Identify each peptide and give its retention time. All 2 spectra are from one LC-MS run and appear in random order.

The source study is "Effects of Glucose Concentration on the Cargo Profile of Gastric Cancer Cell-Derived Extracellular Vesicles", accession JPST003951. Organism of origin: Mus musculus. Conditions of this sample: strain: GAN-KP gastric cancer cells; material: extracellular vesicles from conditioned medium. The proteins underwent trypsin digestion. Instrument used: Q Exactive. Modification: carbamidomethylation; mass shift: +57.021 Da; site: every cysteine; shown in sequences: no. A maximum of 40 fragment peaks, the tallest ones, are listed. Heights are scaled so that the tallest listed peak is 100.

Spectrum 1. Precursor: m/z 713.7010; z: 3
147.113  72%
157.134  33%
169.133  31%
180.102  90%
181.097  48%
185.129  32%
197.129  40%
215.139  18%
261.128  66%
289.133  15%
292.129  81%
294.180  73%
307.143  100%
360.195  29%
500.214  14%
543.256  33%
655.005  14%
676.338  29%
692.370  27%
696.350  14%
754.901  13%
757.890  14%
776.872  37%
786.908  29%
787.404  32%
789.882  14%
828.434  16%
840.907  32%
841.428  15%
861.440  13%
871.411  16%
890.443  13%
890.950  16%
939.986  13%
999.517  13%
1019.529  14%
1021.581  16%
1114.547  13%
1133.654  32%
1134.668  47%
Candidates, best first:
* IM[Oxidation]VVKDVEREDIEFICK, probability 99%
Peak labels: {"307.143": "y2", "294.180": "b5 2+", "147.113": "y1", "261.128": "b2", "197.129": "b2-CH4SO", "776.872": "y12 2+", "787.404": "b13 2+ isotope", "840.907": "y13 2+", "786.908": "b13 2+", "360.195": "b3", "692.370": "p-CH4SO 3+", "890.950": "y14 2+ isotope", "289.133": "y2-H2O", "696.350": "y5", "939.986": "y15 2+", "890.443": "y14 2+"}
Recorded at 38.2 min

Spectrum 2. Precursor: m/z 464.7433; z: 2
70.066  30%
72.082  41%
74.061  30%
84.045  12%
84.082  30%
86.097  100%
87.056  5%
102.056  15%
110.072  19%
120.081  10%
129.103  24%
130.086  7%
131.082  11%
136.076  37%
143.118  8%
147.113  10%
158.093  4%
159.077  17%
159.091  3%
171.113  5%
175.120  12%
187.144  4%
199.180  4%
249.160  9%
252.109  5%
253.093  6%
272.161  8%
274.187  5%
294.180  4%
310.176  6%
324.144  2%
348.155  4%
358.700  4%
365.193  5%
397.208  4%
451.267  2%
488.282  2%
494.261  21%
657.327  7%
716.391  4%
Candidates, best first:
* TGLYPSYK, probability 99%
Peak labels: {"86.097": "L/I immonium", "136.076": "Y immonium", "84.082": "K-NH3 immonium", "74.061": "a1", "70.066": "P immonium", "129.103": "y1-H2O", "494.261": "y4", "159.077": "b2", "131.082": "a2", "147.113": "y1", "272.161": "b3", "143.118": "int. GL-CO", "130.086": "y1-NH3", "657.327": "y5", "310.176": "y2", "171.113": "int. GL", "348.155": "int. YPS", "397.208": "y3"}
Recorded at 18.7 min